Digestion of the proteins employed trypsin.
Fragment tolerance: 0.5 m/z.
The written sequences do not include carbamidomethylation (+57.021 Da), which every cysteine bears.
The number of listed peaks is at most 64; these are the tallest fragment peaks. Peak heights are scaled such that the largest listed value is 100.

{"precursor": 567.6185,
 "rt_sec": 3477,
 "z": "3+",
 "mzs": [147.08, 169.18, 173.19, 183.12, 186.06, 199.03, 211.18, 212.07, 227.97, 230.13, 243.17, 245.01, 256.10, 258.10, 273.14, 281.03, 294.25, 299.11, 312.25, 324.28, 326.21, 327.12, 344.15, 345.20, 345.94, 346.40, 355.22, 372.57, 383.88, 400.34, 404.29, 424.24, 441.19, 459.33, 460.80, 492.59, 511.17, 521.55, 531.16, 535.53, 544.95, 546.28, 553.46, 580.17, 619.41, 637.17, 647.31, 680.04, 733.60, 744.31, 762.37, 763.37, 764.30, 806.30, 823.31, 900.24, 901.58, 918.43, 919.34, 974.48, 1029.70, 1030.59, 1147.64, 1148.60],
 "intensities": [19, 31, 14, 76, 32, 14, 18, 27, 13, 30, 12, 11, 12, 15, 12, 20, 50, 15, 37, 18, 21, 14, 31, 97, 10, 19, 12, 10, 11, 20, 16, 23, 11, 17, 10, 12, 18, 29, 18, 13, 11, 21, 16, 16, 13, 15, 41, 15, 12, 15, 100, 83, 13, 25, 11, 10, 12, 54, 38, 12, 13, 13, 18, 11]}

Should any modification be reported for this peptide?
No.

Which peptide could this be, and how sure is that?
  ANGTPITQGVDTSNPTK [99%]

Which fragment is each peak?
{"y(1)": 147.08, "y(3)": 345.20, "y(3)^2": 173.19, "y(4)": 459.33, "y(5)": 546.28, "y(6)": 647.31, "y(6)^2": 324.28, "y(7)": 762.37, "y(9)": 918.43, "y(11)": 1147.64, "b(2)": 186.06, "b(3)": 243.17, "b(4)": 344.15, "b(5)": 441.19, "y(7)-18": 744.31, "b(4)-18": 326.21, "y(4)^2 or y(2)-18": 230.13, "y(9)+i": 919.34, "y(11)+i": 1148.60}